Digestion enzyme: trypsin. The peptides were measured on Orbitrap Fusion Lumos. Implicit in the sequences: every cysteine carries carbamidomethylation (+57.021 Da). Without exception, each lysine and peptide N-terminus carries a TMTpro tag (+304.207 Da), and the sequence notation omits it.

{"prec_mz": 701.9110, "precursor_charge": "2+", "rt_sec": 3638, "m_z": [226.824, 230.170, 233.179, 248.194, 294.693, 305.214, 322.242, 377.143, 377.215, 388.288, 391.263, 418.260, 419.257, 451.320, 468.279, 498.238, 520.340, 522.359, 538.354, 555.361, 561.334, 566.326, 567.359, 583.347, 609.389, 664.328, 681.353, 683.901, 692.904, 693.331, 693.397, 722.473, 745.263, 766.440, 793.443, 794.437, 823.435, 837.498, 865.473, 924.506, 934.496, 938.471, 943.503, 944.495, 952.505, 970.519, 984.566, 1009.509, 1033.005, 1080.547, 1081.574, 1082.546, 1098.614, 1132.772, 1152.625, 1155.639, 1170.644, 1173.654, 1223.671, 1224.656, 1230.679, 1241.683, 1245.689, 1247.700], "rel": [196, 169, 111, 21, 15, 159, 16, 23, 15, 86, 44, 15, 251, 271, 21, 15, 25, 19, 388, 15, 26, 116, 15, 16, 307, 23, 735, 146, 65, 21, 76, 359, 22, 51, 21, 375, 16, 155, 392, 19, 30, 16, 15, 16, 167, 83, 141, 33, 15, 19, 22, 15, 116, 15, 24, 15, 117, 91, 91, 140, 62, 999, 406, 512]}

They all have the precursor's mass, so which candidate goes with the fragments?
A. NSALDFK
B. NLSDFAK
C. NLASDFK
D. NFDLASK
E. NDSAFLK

(D)
Totals of matched b and y ions: 4 for A, 5 for B, 4 for C, 12 for D and 4 for E.

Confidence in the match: 0.99
Identified fragments: intact tag at 305.214 | a1 at 391.263 | b1 at 419.257 | y1 at 451.320 | y2-H2O at 520.340 | y2 at 538.354 | b2 at 566.326 | y3 at 609.389 | b3-NH3 at 664.328 | b3 at 681.353 | precursor-H2O(2+) at 692.904 | precursor-NH3(2+) at 693.397 | y4 at 722.473 | a4 at 766.440 | b4 at 794.437 | y5 at 837.498 | b5 at 865.473 | a6 at 924.506 | b6-H2O at 934.496 | b6 at 952.505 | y6 at 984.566